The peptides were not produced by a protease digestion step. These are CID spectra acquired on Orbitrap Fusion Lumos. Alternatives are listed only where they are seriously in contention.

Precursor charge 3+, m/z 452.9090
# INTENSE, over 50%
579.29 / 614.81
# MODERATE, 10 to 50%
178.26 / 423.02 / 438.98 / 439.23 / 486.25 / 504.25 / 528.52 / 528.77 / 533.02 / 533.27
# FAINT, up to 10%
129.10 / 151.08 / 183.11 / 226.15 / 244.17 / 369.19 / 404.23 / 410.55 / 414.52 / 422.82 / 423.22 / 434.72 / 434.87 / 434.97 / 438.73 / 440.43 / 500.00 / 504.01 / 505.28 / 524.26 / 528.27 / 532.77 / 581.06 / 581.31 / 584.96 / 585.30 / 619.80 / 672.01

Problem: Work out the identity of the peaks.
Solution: 404.23 -> y(3), 533.27 -> y(4), 486.25 -> y(8)²⁺, 579.29 -> y(9)²⁺, 614.81 -> y(10)²⁺, 183.11 -> b(2)-NH3, 369.19 -> b(3)-NH3

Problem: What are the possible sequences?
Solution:
  KAWPRNAETQR (confident, 99%)